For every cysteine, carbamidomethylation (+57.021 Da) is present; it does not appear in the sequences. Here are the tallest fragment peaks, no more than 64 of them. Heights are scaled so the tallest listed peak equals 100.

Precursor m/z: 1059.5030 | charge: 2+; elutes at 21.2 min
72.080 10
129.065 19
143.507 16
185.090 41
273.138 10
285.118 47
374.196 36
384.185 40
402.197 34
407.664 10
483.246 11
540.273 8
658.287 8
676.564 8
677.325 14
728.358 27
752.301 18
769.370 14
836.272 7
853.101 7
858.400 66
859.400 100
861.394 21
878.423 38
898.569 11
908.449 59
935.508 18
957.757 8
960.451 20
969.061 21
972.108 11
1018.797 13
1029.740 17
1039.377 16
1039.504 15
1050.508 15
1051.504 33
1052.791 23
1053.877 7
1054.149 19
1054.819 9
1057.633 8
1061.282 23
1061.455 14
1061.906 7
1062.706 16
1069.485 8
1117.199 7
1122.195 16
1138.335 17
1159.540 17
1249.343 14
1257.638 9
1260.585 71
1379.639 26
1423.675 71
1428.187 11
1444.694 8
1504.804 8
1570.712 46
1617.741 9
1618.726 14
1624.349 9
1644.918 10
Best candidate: SAGSVVGHYTQAVWYSSYR [90%]
PTMs: none | Formula: C96H136N26O29 | Monoisotopic mass: 2116.9967 Da | Matched intensity: 39% | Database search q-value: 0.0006 | Neutral mass: 2116.991 Da | Residues whose order the peaks leave open: S1-S4, G7-H8, Q11-A12, W14-R19
Identified fragments:
72.080	immonium V
285.118	b4-H2O
384.185	b5-H2O
402.197	b5
540.273	b7-H2O
658.287	y5-NH3
677.325	b8-H2O
858.400	b9
861.394	y6
908.449	y15++
960.451	y7
1050.508	parent-H2O++
1069.485	b11-H2O
1159.540	y9
1257.638	b13
1260.585	y10
1423.675	y11
1617.741	y13

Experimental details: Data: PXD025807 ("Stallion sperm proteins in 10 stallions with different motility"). The origin of the sample is Equus caballus. Conditions of this sample: material: spermatozoa; method: reversed-phase UHPLC, positive ESI, Q-TOF, auto MS/MS, label-free. Protease for the digest: trypsin. Dissociation method: CID.